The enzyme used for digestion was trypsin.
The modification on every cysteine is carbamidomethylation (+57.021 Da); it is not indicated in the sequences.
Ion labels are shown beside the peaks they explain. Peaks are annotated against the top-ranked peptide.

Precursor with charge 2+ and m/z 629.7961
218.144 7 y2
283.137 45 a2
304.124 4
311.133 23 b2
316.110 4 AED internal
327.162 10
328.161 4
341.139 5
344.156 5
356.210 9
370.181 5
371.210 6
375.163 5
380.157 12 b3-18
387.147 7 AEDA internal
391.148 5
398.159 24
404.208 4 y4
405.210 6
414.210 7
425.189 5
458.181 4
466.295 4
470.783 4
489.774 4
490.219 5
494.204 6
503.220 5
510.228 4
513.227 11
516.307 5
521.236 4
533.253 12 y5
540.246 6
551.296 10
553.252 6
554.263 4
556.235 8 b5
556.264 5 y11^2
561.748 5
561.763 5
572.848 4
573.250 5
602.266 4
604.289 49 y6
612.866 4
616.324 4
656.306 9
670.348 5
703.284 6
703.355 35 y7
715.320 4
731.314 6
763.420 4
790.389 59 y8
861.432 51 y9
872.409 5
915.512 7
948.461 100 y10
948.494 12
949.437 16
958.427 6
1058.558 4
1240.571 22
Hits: {"FYSASVAEDAAK": "99%"}
Modified residues: none
Molecular formula: C56H83N13O20
Cleavages seen: 9 of 11
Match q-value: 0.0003
Protein's organism: Homo sapiens
Neutral mass: 1257.578 Da
Order not shown by the fragments: D9-A10, A11-K12